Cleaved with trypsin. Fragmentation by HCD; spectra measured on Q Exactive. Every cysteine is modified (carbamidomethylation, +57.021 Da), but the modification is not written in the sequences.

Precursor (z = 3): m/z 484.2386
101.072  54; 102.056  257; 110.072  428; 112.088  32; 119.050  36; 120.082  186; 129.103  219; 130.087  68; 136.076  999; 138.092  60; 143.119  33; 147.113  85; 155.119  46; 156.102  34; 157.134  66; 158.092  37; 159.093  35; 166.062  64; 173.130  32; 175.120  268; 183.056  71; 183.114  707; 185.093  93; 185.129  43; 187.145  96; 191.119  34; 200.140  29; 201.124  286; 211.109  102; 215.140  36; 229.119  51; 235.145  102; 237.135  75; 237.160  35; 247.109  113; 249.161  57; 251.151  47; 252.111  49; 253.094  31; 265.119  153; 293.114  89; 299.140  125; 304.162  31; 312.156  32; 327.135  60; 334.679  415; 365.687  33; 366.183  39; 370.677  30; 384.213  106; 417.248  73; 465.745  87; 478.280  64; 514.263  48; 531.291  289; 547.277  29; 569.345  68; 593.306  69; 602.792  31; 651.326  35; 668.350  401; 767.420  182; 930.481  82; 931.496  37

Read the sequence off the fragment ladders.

Given a precursor m/z of 484.2386 and a charge of 3+, the neutral mass equals 1449.694 Da.

The y series goes from the C-terminus, and its starting value is water plus a proton (19.018):
y1 175.120: +156.102 = R
y2 304.162: +129.042 = E
y3 417.248: +113.086 = L/I
y4 531.291: +114.043 = N
y5 668.350: +137.059 = H
y6 767.420: +99.070 = V
y7 930.481: +163.061 = Y
Gap from the last y ion to MH+: 520.22 = a stretch that the mass alone does not identify

Sequence with mass gaps: (520.22 Da)YVHNLER. Leu and Ile weigh the same, so both are written L.

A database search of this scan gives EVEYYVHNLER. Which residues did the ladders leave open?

The gap of 520.22 is EVEY, calculated 520.217.
Peptide mass: 1449.689 Da (calculated).

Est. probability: 0.99
Peak assignments: 175.120: y1, 304.162: y2, 417.248: y3, 531.291: y4, 668.350: y5, 334.679: y5++, 767.420: y6, 384.213: y6++, 930.481: y7, 465.745: y7++, 547.277: y8++, 229.119: b2, 158.092: y1-NH3, 514.263: y4-NH3, 651.326: y5-NH3, 602.792: y9-H2O++, 211.109: b2-H2O, 102.056: a1, 201.124: a2, 237.135: internal-VH, 252.111: internal-HN, 265.119: internal-EY-CO, 293.114: internal-EY, 299.140: internal-YY-CO, 327.135: internal-YY, 110.072: H immonium, 112.088: R-NH3 immonium, 136.076: Y immonium